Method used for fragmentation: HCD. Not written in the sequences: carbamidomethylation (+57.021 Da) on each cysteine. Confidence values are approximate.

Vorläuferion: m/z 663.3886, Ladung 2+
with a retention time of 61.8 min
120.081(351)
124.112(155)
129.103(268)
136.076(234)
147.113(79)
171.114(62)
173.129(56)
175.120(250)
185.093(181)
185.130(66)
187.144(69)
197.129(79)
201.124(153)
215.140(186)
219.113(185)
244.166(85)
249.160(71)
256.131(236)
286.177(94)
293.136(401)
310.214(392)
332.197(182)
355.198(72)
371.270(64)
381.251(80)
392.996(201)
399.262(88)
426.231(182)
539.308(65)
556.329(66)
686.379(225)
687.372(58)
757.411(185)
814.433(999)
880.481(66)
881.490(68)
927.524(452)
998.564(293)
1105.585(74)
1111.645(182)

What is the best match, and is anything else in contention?
LTLALGAFLNHR 99%

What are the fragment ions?
imm(F) at 120.081; int. LG at 171.114; y1 at 175.120; int. LA at 185.130; a2 at 187.144; b2-H2O at 197.129; b2 at 215.140; int. AF at 219.113; int. TLA at 286.177; b3-H2O at 310.214; int. AFL at 332.197; a4 at 371.270; b4-H2O at 381.251; b4 at 399.262; y4 at 539.308; y10++ at 556.329; y5 at 686.379; y6 at 757.411; y7 at 814.433; y8 at 927.524; y9 at 998.564; y10 at 1111.645

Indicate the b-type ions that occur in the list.
b2 and b4.

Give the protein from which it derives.
Mitochondrial import receptor subunit TOM40 homolog (TOMM40, O96008), residues 337 to 348.

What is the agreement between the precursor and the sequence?
The calculated m/z is 663.3881, so the error is +0.8 ppm.

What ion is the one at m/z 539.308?
The ion y4 gives the peak at m/z 539.308; it corresponds to the last 4 residues (LNHR), charge 1+.